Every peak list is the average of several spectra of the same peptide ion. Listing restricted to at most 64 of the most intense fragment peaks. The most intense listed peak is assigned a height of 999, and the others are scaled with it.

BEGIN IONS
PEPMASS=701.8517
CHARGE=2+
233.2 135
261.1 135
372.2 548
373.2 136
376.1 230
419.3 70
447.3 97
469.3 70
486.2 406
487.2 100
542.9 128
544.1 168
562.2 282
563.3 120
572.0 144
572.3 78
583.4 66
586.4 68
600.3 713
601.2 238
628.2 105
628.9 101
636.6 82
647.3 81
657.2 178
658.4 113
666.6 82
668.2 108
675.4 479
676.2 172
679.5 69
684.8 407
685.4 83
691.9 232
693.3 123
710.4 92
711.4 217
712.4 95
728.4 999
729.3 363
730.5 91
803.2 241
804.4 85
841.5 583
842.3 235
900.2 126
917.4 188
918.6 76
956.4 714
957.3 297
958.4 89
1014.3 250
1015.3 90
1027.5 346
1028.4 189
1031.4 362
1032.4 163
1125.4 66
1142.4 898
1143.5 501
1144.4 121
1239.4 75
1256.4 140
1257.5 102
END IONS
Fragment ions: 372.2 [y3]; 486.2 [y4]; 600.3 [y5]; 728.4 [y6]; 841.5 [y7]; 956.4 [y8]; 1027.5 [y9]; 1142.4 [y10]; 572.0 [y10^2]; 628.2 [y11^2]; 261.1 [b2]; 376.1 [b3]; 447.3 [b4]; 562.2 [b5]; 675.4 [b6]; 917.4 [b8]; 1031.4 [b9]; 1256.4 [b11]; 469.3 [y4-NH3]; 583.4 [y5-NH3]; 1125.4 [y10-NH3]; 544.1 [b5-H2O]; 657.2 [b6-H2O]; 1239.4 [b11-NH3]; 233.2 [a2]; 419.3 [a4]; 647.3 [a6]; 373.2 [y3 isotope]; 487.2 [y4 isotope]; 563.3 [b5 isotope]; 601.2 [y5 isotope]; 729.3 [y6 isotope]; 918.6 [b8 isotope]; 957.3 [y8 isotope]; 1028.4 [y9 isotope]; 1032.4 [b9 isotope]; 1143.5 [y10 isotope]; 1257.5 [b11 isotope]
Best candidate: FLDADIQNNPQK [0.99]
Modified residues: none | Formula: C61H95N17O21 | Calculated mass: 1401.6888 Da | From protein: Antitoxin PrlF (prlF, P15373) | Position in protein: 72-83 | Species: Escherichia coli

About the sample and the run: This one is from Escherichia coli. The spectra were recorded with CID fragmentation. Expect fragment mass errors of up to 0.5 m/z.